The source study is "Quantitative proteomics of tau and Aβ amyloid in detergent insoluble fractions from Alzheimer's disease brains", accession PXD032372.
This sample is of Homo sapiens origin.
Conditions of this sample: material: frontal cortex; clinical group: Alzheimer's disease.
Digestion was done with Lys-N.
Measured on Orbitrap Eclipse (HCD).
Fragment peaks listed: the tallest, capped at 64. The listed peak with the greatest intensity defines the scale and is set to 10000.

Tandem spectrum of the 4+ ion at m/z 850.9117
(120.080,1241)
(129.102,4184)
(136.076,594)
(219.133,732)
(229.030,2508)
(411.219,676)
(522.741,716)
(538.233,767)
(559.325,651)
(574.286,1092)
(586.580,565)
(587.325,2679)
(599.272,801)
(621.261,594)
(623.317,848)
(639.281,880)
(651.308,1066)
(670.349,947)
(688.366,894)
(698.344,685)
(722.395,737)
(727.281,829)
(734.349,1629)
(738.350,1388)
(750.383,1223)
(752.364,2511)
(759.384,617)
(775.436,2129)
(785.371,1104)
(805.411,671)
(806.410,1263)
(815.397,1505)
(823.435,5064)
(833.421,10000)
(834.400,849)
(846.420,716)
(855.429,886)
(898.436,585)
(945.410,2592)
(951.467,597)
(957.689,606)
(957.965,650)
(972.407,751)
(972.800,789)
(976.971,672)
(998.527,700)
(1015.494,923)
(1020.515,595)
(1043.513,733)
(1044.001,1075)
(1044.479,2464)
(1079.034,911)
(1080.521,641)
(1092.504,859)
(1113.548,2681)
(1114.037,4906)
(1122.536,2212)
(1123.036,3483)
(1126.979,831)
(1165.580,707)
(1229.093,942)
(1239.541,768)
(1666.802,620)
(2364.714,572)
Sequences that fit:
- KTFTVSSSVTFQVTREDDGASIVC[Carbamidomethyl]SVNHESL (90%)
Modified residues: carbamidomethylation on C24
Molecular formula: C144H230N40O53S
Calculated mass: 3399.6253 Da
Error: -2.2 ppm
Matched intensity: 30%
Bond coverage: 10 of 30
Interpreted peaks:
(120.080,1241) (Imm-F)
(129.102,4184) (?)
(136.076,594) (?)
(219.133,732) (y2)
(229.030,2508) (?)
(411.219,676) (?)
(522.741,716) (y9^2)
(538.233,767) (?)
(559.325,651) (b5-18)
(574.286,1092) (?)
(586.580,565) (?)
(587.325,2679) (?)
(599.272,801) (y5)
(621.261,594) (?)
(623.317,848) (?)
(639.281,880) (?)
(651.308,1066) (?)
(670.349,947) (?)
(688.366,894) (?)
(698.344,685) (y6)
(722.395,737) (?)
(727.281,829) (?)
(734.349,1629) (?)
(738.350,1388) (?)
(750.383,1223) (?)
(752.364,2511) (?)
(759.384,617) (?)
(775.436,2129) (?)
(785.371,1104) (y7)
(805.411,671) (?)
(806.410,1263) (?)
(815.397,1505) (?)
(823.435,5064) (?)
(833.421,10000) (?)
(834.400,849) (?)
(846.420,716) (precursor-18^4)
(855.429,886) (?)
(898.436,585) (?)
(945.410,2592) (y8)
(951.467,597) (?)
(957.689,606) (?)
(957.965,650) (?)
(972.407,751) (?)
(972.800,789) (b27^3)
(976.971,672) (?)
(998.527,700) (?)
(1015.494,923) (?)
(1020.515,595) (?)
(1043.513,733) (b19^2)
(1044.001,1075) (?)
(1044.479,2464) (y9)
(1079.034,911) (b20^2)
(1080.521,641) (?)
(1092.504,859) (?)
(1113.548,2681) (b21-18^2)
(1114.037,4906) (b21-17^2)
(1122.536,2212) (b21^2)
(1123.036,3483) (b21^2 M+1)
(1126.979,831) (?)
(1165.580,707) (?)
(1229.093,942) (?)
(1239.541,768) (?)
(1666.802,620) (?)
(2364.714,572) (?)